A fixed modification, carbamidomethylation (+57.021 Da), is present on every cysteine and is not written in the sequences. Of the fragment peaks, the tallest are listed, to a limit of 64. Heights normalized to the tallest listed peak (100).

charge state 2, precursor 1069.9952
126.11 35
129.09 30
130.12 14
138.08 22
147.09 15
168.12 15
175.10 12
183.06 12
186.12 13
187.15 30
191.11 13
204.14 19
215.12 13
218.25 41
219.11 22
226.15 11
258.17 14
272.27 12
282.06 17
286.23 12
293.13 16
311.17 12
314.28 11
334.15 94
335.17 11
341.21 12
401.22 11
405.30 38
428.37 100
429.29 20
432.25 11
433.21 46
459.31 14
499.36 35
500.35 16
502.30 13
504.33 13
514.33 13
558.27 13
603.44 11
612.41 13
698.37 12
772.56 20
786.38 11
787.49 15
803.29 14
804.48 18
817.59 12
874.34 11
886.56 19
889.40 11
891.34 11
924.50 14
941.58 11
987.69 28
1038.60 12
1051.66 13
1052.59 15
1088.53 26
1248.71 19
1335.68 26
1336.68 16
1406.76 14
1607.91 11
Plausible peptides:
#1 SMDVVSNASCTTNCLAPIAK (confidence 99%)
Modifications: only the fixed ones
Mass error: -2.2 ppm
Share of listed intensity explained: 60%
Bond coverage: 16 of 19
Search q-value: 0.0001
From protein: Glyceraldehyde-3-phosphate dehydrogenase (A0A913WWP2)
Measured neutral mass: 2137.976 Da
Assignments: y1-H2O (129.09), y1 (147.09), a2 (191.11), y2 (218.25), b2 (219.11), y3-NH3 (314.28), b3 (334.15), a4 (405.30), y4 (428.37), y4 iso1 (429.29), b4 (433.21), y5 (499.36), a5 (504.33), b5-H2O (514.33), y6 (612.41), y7 (772.56), b8-H2O (786.38), b8-NH3 (787.49), b8 or y15++ (804.48), b9-NH3 (874.34), y8 (886.56), b9 (891.34), y9 (987.69), y10 (1088.53), y11 (1248.71), y12 (1335.68), y12 iso1 (1336.68), y13 (1406.76), y15 (1607.91)

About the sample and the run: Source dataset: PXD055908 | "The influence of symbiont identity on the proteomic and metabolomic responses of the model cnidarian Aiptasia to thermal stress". The sample was obtained from Exaiptasia diaphana. Sample conditions: material: host tissue fraction (symbionts removed). Digestion: trypsin. Fragmentation was carried out by HCD, with Orbitrap Fusion Lumos as the instrument. The fragment scans are low resolution (about ±0.5 m/z).